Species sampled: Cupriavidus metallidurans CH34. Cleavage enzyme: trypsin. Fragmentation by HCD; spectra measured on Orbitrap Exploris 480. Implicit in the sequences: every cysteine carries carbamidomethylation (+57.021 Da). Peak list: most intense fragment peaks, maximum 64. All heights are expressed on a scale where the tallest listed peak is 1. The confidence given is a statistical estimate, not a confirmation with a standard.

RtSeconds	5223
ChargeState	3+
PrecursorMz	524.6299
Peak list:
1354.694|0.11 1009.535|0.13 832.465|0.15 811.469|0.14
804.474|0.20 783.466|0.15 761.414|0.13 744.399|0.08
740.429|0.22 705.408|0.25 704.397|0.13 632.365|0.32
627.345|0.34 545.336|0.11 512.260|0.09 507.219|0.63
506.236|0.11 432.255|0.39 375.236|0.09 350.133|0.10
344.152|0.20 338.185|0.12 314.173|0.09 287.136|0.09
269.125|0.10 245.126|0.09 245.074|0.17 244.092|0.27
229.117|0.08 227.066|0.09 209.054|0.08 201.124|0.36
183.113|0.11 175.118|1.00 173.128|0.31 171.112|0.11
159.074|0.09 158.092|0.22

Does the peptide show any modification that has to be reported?
Negative.

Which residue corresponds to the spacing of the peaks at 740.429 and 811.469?
gap=71.040; residue=alanine (A); residue mass=71.037

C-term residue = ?
The residue is arginine (R).

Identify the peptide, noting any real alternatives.
LREVELAESLGLSR
How sure: very strong, 99%

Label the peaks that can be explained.
| m/z | ion |
|---|---|
| 158.092 | y1-NH3 |
| 171.112 | int. LG |
| 173.128 | int. SL-CO |
| 175.118 | y1 |
| 183.113 | int. SL-H2O |
| 201.124 | int. SL |
| 229.117 | int. EV |
| 245.126 | y2-NH3 |
| 314.173 | b5²⁺ |
| 375.236 | y3 |
| 432.255 | y4 |
| 545.336 | y5 |
| 627.345 | b5 |
| 632.365 | y6 |
| 740.429 | b6 |
| 744.399 | y7-NH3 |
| 761.414 | y7 |
| 783.466 | a7 |
| 811.469 | b7 |
| 832.465 | y8 |
| 1009.535 | b9-H2O |

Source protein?
Transcriptional regulator, GntR family (Rmet_4353, Q1LF58), residues 103 to 116.

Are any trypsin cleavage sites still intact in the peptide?
1 missed, following R2.

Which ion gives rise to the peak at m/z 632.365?
The signal at m/z 632.365 corresponds to y6, namely the last 6 residues (SLGLSR), charge 1+.

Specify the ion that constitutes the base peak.
Peak at m/z 175.118, assigned y1: the last residue (R), charge 1+.